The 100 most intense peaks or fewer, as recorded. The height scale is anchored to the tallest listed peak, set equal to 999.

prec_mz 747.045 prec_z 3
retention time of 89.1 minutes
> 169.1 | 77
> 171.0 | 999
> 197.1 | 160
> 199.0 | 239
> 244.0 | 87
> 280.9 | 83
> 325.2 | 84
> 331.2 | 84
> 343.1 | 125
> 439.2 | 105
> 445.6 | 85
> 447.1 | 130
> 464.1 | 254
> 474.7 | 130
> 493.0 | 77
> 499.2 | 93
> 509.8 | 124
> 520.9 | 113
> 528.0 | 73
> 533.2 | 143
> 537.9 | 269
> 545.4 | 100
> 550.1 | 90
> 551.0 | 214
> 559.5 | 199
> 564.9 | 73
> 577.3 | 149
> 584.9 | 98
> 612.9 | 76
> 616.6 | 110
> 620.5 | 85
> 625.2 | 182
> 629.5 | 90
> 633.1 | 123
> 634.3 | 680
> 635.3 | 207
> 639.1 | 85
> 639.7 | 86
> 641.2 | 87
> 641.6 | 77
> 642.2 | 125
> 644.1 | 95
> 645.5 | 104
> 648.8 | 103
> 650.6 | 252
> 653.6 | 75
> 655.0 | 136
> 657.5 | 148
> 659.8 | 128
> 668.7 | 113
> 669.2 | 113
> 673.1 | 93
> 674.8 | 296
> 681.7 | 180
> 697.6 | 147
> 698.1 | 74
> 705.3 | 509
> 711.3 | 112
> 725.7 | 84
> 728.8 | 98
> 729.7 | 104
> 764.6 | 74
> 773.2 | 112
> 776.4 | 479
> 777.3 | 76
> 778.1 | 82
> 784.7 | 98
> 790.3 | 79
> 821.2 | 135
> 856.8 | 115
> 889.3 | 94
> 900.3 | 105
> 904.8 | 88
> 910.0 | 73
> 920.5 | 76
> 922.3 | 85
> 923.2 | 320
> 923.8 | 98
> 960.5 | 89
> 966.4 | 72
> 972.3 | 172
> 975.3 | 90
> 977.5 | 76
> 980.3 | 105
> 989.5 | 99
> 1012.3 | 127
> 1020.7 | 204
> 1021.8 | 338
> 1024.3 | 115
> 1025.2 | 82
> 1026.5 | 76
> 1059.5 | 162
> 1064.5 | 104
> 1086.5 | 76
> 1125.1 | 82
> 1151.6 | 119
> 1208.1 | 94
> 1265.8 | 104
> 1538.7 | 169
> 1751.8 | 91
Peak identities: 197.1 y3(2+) +AFR; 464.1 y4 +A; 634.3 y6 +GI; 705.3 y7 +A; 776.4 y8 +A; 773.2 y14(2+); 972.3 y18(2+); 199.0 b2 +VV; 1086.5 b10; 923.8 b18(2+); 790.3 b8-H2O; 171.0 a2; 577.3 y5 or y11(2+); 923.2 y17(2+) or y9; 635.3 y6 M+1; 777.3 y8 M+1
Interpretation: VVPVNKGNYDETM[Oxidation]AAGIAAFR, probability 99%
Modified residues: oxidation on M13 | Elemental formula: C98H155N27O31S | Calculated mass: 2238.1103 Da | Share of listed intensity explained: 32% | Bonds covered: 9 of 20 | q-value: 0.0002 | Source protein: sn-glycerol-3-phosphate-binding periplasmic protein UgpB (ugpB, Q0K995) | Location: 58-78 | Organism: Cupriavidus necator | Observed mass: 2238.113 Da | Order not fixed by the main ion series: V4-G7, N8-D10, E11-M13, G16-I17, A19-R21

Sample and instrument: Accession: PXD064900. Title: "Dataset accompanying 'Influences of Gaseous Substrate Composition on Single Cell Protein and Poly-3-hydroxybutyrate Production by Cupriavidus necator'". Taxonomy: Cupriavidus necator H16. Experimental condition: strain: H16 (ATCC 17699); material: cell pellet; medium: defined minimal medium DSM 55 modified. The digest was prepared with trypsin. Spectra were acquired on Orbitrap Fusion Lumos. Fragment m/z values are accurate only to about 0.5.